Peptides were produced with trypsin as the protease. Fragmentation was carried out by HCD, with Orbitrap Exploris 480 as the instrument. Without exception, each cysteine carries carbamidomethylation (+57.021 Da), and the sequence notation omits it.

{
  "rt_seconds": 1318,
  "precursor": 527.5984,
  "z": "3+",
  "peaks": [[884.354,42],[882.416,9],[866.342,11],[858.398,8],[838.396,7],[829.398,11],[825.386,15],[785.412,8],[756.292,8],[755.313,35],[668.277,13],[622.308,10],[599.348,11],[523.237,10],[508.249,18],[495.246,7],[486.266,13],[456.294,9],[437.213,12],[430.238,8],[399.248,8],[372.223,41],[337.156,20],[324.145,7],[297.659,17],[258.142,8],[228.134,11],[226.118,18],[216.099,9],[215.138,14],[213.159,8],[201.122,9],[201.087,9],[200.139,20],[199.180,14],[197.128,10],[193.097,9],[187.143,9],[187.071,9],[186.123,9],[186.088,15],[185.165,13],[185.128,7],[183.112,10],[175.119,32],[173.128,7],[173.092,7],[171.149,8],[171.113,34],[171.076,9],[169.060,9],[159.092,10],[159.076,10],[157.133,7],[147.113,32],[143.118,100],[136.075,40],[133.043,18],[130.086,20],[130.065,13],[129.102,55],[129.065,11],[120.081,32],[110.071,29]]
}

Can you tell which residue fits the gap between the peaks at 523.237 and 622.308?
The gap comes to 99.071. The residue that fits is valine (V), residue mass 99.068.

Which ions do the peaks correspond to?
147.113 = y(1) +K, 372.223 = y(3) +PQ, 486.266 = y(4) +N, 599.348 = y(5) +L, 785.412 = y(7) +GE, 523.237 = b(4), 622.308 = b(5) +V, 129.102 = y(1)-H2O, 130.086 = y(1)-NH3, 258.142 = y(2)-NH3, 495.246 = a(4), 110.071 = immonium H, 159.092 = immonium W

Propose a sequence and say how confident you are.
AQHWVSSGELNPQK
Confidence: 99%

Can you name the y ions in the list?
y1, y3, y4, y5 and y7.

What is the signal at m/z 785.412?
At m/z 785.412 the ion is y(7), which denotes the last 7 residues (GELNPQK), charge 1+.

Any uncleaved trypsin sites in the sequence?
The peptide contains none.

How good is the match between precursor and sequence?
The computed m/z is 527.5987; the error is therefore -0.6 ppm.